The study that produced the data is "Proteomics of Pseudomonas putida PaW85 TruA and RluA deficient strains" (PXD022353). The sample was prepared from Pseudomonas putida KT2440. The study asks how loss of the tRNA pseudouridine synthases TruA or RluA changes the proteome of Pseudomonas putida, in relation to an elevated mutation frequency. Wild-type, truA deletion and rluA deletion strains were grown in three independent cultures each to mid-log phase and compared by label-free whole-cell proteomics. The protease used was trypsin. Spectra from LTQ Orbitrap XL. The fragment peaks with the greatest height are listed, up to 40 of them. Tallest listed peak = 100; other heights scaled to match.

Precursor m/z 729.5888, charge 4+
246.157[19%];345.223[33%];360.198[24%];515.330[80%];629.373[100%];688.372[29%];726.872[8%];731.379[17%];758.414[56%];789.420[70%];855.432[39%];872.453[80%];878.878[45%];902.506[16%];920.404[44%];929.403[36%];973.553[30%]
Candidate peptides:
* SVMTFGVSHHLDADGSDTWNENGLVAR (90%)
Elemental formula: C124H187N37O43S
Calculated mass: 2914.3304 Da
Precursor error: -1.5 ppm
Matched intensity: 73%
Bonds covered: 8 of 26
Source protein: Delta-aminolevulinic acid dehydratase (hemB, Q88IT6)
Taxon: Pseudomonas putida
Marked peaks:
246.157[19%] = y2+;345.223[33%] = y3+;360.198[24%] = ?;515.330[80%] = y5+;629.373[100%] = y6+;688.372[29%] = ?;726.872[8%] = ?;731.379[17%] = ?;758.414[56%] = y7+;789.420[70%] = ?;855.432[39%] = y8-NH3+;872.453[80%] = y8+;878.878[45%] = b17++;902.506[16%] = ?;920.404[44%] = b18-H2O++;929.403[36%] = b18++;973.553[30%] = ?